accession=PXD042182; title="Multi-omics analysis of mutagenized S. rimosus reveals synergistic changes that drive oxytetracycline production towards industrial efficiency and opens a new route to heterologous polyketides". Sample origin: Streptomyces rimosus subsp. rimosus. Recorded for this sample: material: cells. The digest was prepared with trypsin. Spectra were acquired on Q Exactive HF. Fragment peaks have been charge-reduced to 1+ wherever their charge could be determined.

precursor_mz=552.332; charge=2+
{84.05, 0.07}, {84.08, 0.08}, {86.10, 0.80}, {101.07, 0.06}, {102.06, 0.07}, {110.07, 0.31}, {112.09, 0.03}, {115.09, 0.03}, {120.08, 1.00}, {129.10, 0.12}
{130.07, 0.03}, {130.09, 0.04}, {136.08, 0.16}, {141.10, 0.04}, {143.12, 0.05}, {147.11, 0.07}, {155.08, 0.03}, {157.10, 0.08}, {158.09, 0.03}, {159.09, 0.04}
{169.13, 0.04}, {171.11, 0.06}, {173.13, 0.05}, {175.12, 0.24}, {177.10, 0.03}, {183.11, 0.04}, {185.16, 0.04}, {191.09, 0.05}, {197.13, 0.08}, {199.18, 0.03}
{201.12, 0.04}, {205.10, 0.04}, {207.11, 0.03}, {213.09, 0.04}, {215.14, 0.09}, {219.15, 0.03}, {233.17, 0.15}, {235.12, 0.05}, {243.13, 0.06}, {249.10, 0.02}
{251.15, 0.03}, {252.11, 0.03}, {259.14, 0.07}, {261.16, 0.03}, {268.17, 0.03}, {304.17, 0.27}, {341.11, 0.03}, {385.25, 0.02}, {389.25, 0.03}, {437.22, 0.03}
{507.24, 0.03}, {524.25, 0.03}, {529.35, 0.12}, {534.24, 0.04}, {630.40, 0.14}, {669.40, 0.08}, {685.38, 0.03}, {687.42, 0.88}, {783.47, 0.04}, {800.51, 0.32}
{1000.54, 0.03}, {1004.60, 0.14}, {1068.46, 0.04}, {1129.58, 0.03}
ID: VGFIGTGLIAR 85%; VGFLGTGLIAR 10%
Leucine and isoleucine cannot be told apart here.
Theoretical neutral mass: 1102.6499 Da; Share of listed intensity explained: 68%; Backbone bonds with an ion: 7 of 10; Measured neutral mass: 1102.649 Da
Peak assignments (best match): 86.10 (immonium L/I), 112.09 (immonium R-NH3), 120.08 (immonium F), 129.10 (a2), 143.12 (int IG-CO), 157.10 (b2), 158.09 (y1-NH3), 171.11 (int IG), 175.12 (y1), 177.10 (int GF-CO), 205.10 (int GF), 233.17 (int FI-CO), 261.16 (int FI), 304.17 (b3), 529.35 (y5), 630.40 (y6), 669.40 (y7-H2O), 687.42 (y7), 783.47 (y8-NH3), 800.51 (y8), 1004.60 (y10)